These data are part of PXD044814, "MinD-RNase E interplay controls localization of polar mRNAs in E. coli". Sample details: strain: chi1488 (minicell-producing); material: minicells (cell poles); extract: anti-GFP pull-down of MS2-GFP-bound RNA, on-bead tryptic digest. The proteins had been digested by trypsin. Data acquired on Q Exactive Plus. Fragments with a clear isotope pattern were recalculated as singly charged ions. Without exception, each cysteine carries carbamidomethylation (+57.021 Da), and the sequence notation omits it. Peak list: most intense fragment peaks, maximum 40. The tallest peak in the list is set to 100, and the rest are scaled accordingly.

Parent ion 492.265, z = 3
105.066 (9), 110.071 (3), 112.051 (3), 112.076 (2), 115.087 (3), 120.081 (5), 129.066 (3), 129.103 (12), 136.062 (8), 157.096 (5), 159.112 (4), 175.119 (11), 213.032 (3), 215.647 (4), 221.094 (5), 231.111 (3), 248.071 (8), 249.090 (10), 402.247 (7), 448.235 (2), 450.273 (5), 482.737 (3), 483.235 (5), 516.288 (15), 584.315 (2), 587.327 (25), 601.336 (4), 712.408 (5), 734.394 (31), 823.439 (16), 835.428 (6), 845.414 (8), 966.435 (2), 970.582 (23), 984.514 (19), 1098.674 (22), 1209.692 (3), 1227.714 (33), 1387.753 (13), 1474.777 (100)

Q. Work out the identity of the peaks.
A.
m/z 175.12: y1
m/z 215.65: y3²⁺
m/z 248.07: b2
m/z 450.27: y8²⁺
m/z 845.41: b8
m/z 970.58: y9
m/z 1098.67: y10
m/z 1209.69: y11-H2O
m/z 1227.71: y11
m/z 1387.75: y12
m/z 1474.78: precursor

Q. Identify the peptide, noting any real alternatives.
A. SCEKAGVLAEVRR, confident